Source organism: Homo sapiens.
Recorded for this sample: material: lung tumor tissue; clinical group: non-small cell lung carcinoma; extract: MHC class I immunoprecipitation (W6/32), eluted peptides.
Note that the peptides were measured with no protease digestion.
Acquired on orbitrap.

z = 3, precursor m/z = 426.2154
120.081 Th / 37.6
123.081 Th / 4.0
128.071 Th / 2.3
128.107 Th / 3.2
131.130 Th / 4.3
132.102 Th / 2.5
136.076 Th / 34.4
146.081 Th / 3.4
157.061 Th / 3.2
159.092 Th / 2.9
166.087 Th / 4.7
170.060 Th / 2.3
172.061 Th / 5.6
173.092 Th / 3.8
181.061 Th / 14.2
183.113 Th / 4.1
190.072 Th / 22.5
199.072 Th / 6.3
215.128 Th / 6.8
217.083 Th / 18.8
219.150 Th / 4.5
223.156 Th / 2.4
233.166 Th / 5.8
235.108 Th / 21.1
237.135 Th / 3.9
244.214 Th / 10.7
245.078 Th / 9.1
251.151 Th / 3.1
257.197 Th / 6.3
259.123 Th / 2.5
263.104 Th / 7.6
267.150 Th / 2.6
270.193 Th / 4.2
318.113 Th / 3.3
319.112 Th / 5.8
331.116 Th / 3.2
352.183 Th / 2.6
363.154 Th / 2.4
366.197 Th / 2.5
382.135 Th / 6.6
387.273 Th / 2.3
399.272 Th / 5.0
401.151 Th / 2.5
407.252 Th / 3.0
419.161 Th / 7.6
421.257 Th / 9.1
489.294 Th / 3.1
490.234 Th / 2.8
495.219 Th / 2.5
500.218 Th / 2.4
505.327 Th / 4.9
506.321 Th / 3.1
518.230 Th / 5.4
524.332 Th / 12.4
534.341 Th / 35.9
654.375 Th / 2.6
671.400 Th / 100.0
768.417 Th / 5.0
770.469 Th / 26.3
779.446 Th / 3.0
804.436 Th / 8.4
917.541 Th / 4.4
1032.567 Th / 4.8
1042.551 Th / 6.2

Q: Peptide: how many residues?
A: 10 residues.

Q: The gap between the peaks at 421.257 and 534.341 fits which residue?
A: The gap comes to 113.084. The residue that fits is leucine or isoleucine (L/I), residue mass 113.084.

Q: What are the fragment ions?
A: 166.087 y(1), 421.257 y(3), 534.341 y(4), 671.400 y(5), 770.469 y(6), 917.541 y(7), 1032.567 y(8), 245.078 b(2), 654.375 y(5)-NH3, 217.083 a(2), 223.156 int. HL-CO, 235.108 int. DF-CO, 237.135 int. VH, 251.151 int. HL, 263.104 int. DF, 270.193 int. LR, 407.252 int. HLR, 506.321 int. VHLR, 120.081 Imm-F

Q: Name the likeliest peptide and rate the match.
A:
1. DEDFVHLRVF (prob. 0.99)

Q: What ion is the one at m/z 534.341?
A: The peak at m/z 534.341 belongs to y(4), i.e. the last 4 residues (LRVF), charge 1+.

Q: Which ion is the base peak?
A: m/z: 671.400 | Ion: y(5) | Description: the last 5 residues (HLRVF), charge 1+

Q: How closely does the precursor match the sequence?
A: The deviation from the calculated m/z of 426.2155 is -0.3 ppm.